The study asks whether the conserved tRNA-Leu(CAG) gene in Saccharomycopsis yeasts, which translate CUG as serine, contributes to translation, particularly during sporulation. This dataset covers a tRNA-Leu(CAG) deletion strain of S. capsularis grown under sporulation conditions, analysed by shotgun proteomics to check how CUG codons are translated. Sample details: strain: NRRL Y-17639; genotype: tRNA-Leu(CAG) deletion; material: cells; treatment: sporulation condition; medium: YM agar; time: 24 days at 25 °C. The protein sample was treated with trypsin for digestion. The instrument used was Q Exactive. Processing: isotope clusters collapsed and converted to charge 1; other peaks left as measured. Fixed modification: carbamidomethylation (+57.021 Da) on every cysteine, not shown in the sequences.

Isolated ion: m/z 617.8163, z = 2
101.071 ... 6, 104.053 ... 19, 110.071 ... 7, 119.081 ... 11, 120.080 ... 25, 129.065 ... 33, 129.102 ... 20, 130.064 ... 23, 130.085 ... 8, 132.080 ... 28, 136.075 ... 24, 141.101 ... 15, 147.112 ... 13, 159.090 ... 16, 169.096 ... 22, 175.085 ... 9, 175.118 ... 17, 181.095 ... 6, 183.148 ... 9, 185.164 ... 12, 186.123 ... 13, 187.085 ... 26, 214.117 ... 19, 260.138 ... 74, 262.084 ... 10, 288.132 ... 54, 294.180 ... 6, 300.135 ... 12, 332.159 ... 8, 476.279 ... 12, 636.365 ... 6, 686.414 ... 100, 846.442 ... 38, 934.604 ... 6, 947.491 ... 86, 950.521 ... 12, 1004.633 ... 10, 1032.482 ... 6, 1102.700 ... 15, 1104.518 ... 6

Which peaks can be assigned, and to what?
- y1, 175.12
- y4, 476.28
- y6, 686.41
- y7, 846.44
- y8, 947.49
- b2, 288.13
- a2, 260.14
- TC internal, 262.08
- imm(W), 159.09

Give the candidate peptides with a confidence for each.
* TWTCPLTLSR 99%

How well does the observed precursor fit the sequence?
Theoretical m/z 617.8161; mass error +0.4 ppm.

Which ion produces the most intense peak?
What appears at m/z 686.414 is y6, namely the last 6 residues (PLTLSR), charge 1+.

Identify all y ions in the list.
y1, y4, y6, y7 and y8.

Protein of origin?
Protein transport protein SEC23 (DASC09_030670, A0AAV5QLT3, Saccharomycopsis crataegensis), residues 81 to 90.